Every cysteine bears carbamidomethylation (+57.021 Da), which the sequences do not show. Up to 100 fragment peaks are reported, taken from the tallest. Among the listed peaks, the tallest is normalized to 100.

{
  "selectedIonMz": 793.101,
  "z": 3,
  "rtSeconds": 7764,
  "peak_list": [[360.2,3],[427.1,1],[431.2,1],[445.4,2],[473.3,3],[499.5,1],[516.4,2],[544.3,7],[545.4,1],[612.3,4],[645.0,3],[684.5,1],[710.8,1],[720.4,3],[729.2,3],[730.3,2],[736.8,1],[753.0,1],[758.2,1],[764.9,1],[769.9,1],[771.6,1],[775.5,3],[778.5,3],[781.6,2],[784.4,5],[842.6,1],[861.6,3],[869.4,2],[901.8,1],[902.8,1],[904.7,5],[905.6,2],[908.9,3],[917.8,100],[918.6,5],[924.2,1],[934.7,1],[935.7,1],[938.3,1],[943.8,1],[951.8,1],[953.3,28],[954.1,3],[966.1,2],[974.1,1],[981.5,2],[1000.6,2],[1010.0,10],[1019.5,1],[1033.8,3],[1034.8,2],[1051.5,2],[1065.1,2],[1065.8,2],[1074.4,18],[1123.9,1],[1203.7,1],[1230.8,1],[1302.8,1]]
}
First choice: MVELAPYN(deam)GLPHLVAPVITDVK (likely)
Matched peaks: 360.2: b3, 473.3: b4, 544.3: b5, 545.4: b5 iso1, 612.3: y17³⁺, 645.0: y12²⁺, 778.5: y15-H2O²⁺, 869.4: y16²⁺, 917.8: y17²⁺, 953.3: y18²⁺, 1010.0: y19²⁺, 1074.4: y20²⁺

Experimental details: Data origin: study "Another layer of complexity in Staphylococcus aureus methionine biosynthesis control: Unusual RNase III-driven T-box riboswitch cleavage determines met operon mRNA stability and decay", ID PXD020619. Sampled organism(s): Staphylococcus aureus subsp. aureus str. Newman. Conditions of this sample: strain: Newman; material: cells; medium: chemically defined medium without methionine; treatment: methionine addition after methionine deprivation; dose: 10 mM methionine; time: 240 min after methionine addition; method: Orbitrap Elite, label-free. The proteins were cleaved with trypsin. Dissociation method: CID. Low-resolution MS/MS; allow 0.5 m/z on fragment masses.